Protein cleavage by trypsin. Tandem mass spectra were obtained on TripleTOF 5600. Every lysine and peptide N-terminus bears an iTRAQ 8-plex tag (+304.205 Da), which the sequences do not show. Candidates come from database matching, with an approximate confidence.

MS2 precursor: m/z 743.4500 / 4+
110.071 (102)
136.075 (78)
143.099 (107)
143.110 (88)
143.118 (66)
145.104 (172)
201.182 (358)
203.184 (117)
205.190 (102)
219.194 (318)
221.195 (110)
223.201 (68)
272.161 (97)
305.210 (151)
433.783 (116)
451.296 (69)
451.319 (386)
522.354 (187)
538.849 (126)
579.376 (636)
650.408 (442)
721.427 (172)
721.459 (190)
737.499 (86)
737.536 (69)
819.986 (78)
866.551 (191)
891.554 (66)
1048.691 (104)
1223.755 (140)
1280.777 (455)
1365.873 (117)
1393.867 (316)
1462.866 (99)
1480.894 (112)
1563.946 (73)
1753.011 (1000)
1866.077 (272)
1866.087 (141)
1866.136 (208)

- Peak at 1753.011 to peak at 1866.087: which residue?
  The separation is 113.076, consistent with leucine or isoleucine (L/I) at residue mass 113.084.

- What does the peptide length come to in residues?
  Peptide length = 21 residues.

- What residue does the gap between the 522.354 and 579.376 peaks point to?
  The spacing comes out at 57.022. That corresponds to glycine (G), residue mass 57.021.

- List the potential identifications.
  KEPLFGISTGNLITGLAAGAK
Confidence: almost certain, 99%

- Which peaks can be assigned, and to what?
  272.161 internal-ITG
305.210 intact tag
433.783 b_2(2+)
451.319 y_1
522.354 y_2
538.849 b_4(2+)
579.376 y_3
650.408 y_4
721.459 y_5
819.986 b_10(2+)
866.551 b_2
891.554 y_7
1223.755 b_5
1280.777 b_6
1365.873 a_7
1393.867 b_7
1462.866 b_8-H2O
1480.894 b_8
1563.946 b_9-H2O
1753.011 b_11
1866.087 b_12

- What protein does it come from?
  carbamoyl-phosphate synthase (ammonia) (CPS1, A0ABI7Z2X9), residues 300 to 320.

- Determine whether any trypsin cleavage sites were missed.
  Missed after K1; count 1.

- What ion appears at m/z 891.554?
  Assignment for m/z 891.554: y_7, i.e. the last 7 residues (GLAAGAK), charge 1+.